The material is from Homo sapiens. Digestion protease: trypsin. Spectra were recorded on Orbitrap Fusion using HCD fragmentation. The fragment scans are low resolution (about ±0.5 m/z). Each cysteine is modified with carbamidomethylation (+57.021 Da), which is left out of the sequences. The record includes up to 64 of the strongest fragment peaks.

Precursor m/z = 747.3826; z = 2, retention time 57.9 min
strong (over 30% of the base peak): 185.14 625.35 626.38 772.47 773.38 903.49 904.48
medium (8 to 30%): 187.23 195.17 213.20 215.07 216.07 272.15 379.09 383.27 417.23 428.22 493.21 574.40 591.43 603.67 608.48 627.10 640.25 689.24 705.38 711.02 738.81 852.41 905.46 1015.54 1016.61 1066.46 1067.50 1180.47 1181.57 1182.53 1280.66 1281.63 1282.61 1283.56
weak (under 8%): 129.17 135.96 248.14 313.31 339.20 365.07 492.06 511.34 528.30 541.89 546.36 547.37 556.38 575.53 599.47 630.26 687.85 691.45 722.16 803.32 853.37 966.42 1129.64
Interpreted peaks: 135.96 imm Y; 185.14 a2; 195.17 b2-H2O; 213.20 b2; 272.15 y2; 383.27 y3-NH3; 428.22 b4; 511.34 y4-NH3; 528.30 y4; 574.40 b5-NH3; 575.53 b5-NH3 M+1; 591.43 b5; 625.35 y5; 626.38 y5 M+1; 705.38 b6-NH3; 772.47 y6; 773.38 y6 M+1; 852.41 b7-NH3; 853.37 b7-NH3 M+1; 903.49 y7; 904.48 y7 M+1; 966.42 b8; 1066.46 y8; 1180.47 y9; 1281.63 y10
Peptide call: VLTNYMFPQQPR, 0.99
PTMs: none | Calculated monoisotopic mass: 1492.7497 Da | Share of listed intensity explained: 60% | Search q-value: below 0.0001 | Measured neutral mass: 1492.751 Da | Stretches of unproven order: V1-L2, P11-R12